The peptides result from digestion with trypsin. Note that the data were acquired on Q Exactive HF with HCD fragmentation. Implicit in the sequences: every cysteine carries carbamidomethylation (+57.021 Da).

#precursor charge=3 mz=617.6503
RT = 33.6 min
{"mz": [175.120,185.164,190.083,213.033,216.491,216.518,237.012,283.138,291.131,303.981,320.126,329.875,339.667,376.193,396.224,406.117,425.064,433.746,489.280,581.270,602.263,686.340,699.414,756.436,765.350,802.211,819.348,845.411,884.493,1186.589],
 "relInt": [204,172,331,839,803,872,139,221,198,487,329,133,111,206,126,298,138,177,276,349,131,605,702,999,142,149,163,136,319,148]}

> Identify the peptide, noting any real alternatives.
LGHGSEPSTTQGPLINSR (almost certain)

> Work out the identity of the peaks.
{"y1": 175.120, "int. QGP": 283.138, "b7^2": 339.667, "y3": 376.193, "int. QGPL": 396.224, "y8-H2O^2": 433.746, "y4": 489.280, "b6": 581.270, "y6": 699.414, "y7": 756.436, "b8": 765.350, "y8": 884.493}